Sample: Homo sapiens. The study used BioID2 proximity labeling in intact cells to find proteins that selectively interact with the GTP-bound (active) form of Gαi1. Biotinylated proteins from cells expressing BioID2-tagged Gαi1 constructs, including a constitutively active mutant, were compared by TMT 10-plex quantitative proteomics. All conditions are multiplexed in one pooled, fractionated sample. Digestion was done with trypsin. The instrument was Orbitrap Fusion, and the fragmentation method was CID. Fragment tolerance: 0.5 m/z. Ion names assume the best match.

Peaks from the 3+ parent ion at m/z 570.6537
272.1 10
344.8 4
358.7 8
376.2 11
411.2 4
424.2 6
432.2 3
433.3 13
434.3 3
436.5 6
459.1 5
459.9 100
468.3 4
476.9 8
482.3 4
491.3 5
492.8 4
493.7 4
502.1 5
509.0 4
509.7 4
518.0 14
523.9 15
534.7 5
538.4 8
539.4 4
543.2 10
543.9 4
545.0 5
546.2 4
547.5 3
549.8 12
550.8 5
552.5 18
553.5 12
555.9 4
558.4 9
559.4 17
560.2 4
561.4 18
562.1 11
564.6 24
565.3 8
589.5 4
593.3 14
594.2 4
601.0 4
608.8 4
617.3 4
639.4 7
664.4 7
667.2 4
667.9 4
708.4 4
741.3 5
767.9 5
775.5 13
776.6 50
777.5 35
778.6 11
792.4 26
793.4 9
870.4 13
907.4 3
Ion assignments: 376.2 is y1 +K[+229.1629] | 433.3 is y2 +G | 593.3 is y3 +C[+57.0215] | 664.4 is y4 +A | 792.4 is y5 +Q | 907.4 is y6 +D | 562.1 is y8++ +ES | 459.9 is b4++ | 523.9 is b5++ +Q | 639.4 is b7++ +AC[+57.0215] | 667.9 is b8++ +G | 775.5 is a3 | 559.4 is b6++ or a1 | 434.3 is y2 13C | 594.2 is y3 13C | 793.4 is y5 13C
Candidates, best first:
* [+229.1629]-K[+229.1629]ESDQAC[+57.0215]GK[+229.1629]	0.99
PTMs: a TMT 6/10/11-plex tag on the N-terminus, a TMT 6/10/11-plex tag on K1, carbamidomethylation on C7 and a TMT 6/10/11-plex tag on K9
Molecular formula: C63[13C]12H127N16[15N]3O23S
Theoretical neutral mass: 1708.9387 Da
Error: +0.4 ppm
Share of listed intensity explained: 39%
Bonds covered: 7 of 8
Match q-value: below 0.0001
From protein: Nuclear body protein SP140-like protein (SP140L, Q9H930)
Protein positions: 185-193
Taxon: Homo sapiens
Measured neutral mass: 1708.939 Da
Order not fixed by the main ion series: E2-S3